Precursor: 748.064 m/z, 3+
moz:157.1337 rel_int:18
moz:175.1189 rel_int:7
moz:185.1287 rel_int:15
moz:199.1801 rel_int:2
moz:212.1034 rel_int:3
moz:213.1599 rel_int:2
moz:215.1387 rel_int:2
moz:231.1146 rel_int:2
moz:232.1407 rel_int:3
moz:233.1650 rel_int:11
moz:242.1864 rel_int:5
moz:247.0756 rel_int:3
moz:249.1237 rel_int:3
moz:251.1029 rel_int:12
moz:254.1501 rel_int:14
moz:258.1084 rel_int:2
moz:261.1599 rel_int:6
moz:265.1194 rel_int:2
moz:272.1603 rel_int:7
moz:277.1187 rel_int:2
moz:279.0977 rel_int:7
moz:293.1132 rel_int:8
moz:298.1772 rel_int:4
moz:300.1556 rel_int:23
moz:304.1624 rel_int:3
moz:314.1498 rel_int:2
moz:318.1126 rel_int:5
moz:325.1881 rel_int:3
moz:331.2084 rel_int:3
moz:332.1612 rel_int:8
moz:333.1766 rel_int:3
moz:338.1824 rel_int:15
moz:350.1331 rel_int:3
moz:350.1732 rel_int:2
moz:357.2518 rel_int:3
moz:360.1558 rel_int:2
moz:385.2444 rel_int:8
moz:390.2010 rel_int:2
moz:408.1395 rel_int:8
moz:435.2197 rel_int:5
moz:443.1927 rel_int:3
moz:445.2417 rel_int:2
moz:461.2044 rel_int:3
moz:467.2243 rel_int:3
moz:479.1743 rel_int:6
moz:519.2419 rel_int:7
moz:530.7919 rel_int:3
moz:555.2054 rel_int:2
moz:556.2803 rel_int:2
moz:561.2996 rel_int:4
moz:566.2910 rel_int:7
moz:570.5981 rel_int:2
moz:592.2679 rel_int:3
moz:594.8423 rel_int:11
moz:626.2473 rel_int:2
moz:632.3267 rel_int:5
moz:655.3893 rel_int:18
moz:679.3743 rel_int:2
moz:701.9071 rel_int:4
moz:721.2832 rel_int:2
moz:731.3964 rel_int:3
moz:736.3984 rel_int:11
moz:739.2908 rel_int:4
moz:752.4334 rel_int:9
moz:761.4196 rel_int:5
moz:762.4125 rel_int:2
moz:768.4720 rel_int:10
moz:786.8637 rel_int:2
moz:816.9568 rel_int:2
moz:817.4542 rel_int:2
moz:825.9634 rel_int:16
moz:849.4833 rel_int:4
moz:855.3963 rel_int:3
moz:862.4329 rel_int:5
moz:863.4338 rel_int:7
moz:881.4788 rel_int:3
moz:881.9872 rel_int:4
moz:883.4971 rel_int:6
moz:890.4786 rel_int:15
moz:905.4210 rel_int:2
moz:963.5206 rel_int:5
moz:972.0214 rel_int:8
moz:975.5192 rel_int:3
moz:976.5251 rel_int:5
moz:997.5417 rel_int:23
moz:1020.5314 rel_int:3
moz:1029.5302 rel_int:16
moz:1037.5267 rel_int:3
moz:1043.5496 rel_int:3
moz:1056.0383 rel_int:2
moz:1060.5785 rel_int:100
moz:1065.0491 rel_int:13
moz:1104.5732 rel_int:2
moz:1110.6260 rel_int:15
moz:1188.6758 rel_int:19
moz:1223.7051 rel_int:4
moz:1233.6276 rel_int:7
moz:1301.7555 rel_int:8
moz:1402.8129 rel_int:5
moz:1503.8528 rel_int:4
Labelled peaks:
mz,ion
175.12,y1
338.18,y2
467.22,y3
566.29,y4
679.37,y5
736.40,y6
849.48,y7
963.52,y8
1060.58,y9
530.79,y9 2+
1188.68,y10
594.84,y10 2+
1301.76,y11
1402.81,y12
701.91,y12 2+
1503.85,y13
752.43,y13 2+
825.96,y14 2+
890.48,y15 2+
972.02,y16 2+
1029.53,y17 2+
1065.05,y18 2+
185.13,b2
300.16,b3
592.27,b5
1043.55,y9-NH3
816.96,y14-H2O 2+
817.45,y14-NH3 2+
881.48,y15-H2O 2+
1020.53,y17-H2O 2+
1056.04,y18-H2O 2+
157.13,a2
272.16,a3
212.10,int PN
213.16,int IV
215.14,int TL
231.11,int FT-H2O
242.19,int LK
249.12,int FT
251.10,int DY-CO
265.12,int YE-CO
277.12,int EF
279.10,int DY
293.11,int YE
325.19,int PNL
332.16,int FTT-H2O
350.13,int ADY
350.17,int FTT
408.14,int DYE
479.17,int ADYE
555.21,int DYEF
881.99,y15-H2O 2+ iso1
Best match: IADYEFTTLKPNLGIVEYR (near certain)
Modified residues: none; Chemical formula: C104H160N24O31; Calculated mass: 2241.1681 Da; Bond coverage: 18 of 18; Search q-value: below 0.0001; Measured neutral mass: 2241.170 Da; Residues whose order the peaks leave open: none

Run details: The sample material stems from Maribacter sp. MAR_2009_72. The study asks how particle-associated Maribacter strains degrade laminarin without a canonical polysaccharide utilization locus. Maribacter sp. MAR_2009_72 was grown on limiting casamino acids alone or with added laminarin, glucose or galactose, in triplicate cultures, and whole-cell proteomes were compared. Experimental condition: strain: MAR_2009_72 (DSM 29384); material: cells; medium: HaHa_100V with 0.3 g/L casamino acids; treatment: galactose; dose: 2 g/L; time: harvest at OD600 0.25. For digestion, trypsin was used. Spectra were acquired by HCD fragmentation; the instrument was Q Exactive HF.